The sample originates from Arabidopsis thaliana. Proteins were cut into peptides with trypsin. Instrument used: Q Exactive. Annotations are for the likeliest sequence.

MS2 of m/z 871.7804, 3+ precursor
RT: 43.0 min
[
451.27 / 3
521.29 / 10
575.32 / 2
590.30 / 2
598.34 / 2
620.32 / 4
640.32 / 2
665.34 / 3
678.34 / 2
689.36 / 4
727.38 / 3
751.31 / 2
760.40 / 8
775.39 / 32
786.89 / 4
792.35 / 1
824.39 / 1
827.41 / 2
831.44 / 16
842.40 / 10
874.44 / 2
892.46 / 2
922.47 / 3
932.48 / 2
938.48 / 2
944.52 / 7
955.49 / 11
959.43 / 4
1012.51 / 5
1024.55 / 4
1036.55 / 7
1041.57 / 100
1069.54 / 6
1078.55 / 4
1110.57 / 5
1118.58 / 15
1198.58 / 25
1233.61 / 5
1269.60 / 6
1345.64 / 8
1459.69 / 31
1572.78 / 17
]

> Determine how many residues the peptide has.
Number of residues: 24.

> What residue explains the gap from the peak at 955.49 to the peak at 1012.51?
With a residue mass of 57.02, glycine (G) matches the gap of 57.02.

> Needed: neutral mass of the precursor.
2612.319 Da, where the mass equals 3 times (m/z − 1.00728).

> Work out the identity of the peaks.
* 575.32 = y5
* 689.36 = y6
* 760.40 = y7
* 831.44 = y8
* 944.52 = y9
* 1041.57 = y10
* 521.29 = y10 2+
* 451.27 = b4
* 598.34 = b5
* 727.38 = b6
* 842.40 = b7
* 955.49 = b8
* 1012.51 = b9
* 1069.54 = b10
* 1198.58 = b11
* 1345.64 = b12
* 1459.69 = b13
* 1572.78 = b14
* 786.89 = b14 2+
* 1024.55 = y10-NH3
* 824.39 = b7-H2O

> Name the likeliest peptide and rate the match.
HSLLFEDIGGEFNIPLAANAETVR
Est. probability: 90%

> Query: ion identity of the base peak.
The peak at m/z 1041.57 is y10: the last 10 residues (PLAANAETVR), charge 1+.

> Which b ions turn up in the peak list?
b4, b5, b6, b7, b8, b9, b10, b11, b12, b13 and b14.

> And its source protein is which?
Putative LEA protein (Q8LAW4), residues 264 to 287 (not unique: other genes encoding it, 4).